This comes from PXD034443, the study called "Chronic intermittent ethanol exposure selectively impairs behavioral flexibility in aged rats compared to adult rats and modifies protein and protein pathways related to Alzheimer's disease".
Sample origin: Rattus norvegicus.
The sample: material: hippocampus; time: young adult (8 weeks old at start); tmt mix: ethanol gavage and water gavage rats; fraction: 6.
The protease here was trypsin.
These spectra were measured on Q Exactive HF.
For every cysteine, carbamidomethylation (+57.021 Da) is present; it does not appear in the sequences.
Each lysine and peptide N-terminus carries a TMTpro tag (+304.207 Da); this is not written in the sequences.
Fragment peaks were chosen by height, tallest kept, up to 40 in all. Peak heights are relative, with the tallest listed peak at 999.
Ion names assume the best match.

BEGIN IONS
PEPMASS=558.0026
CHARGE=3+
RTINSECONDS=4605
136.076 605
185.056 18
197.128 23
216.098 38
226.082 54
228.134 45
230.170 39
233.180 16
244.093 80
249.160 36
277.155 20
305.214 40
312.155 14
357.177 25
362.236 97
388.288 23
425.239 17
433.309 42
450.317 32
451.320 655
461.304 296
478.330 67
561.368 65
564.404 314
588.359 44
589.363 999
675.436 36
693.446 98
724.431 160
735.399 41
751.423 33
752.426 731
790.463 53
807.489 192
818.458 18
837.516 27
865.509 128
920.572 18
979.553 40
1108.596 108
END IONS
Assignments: 136.076: imm. Y, 216.098: internal-NE-CO, 226.082: internal-NE-H2O, 228.134: internal-VQ, 244.093: internal-NE, 249.160: internal-YL-CO, 277.155: internal-YL, 305.214: tag ion, 357.177: internal-LNE, 362.236: b(1), 433.309: a(2), 451.320: y(1), 461.304: b(2), 561.368: a(3), 564.404: y(2), 589.363: b(3), 675.436: y(3)-H2O, 693.446: y(3), 724.431: a(4), 735.399: b(4)-NH3, 752.426: b(4), 790.463: y(4)-NH3, 807.489: y(4), 837.516: a(5), 865.509: b(5), 920.572: y(5), 979.553: b(6), 1108.596: b(7)
ID: GVQYLNEIK
P(correct): 99%
Formula: C64[13C]14H128N14[15N]4O21; Matched intensity: 94%; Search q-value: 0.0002; Neutral mass: 1670.986 Da; Order taken from the database: none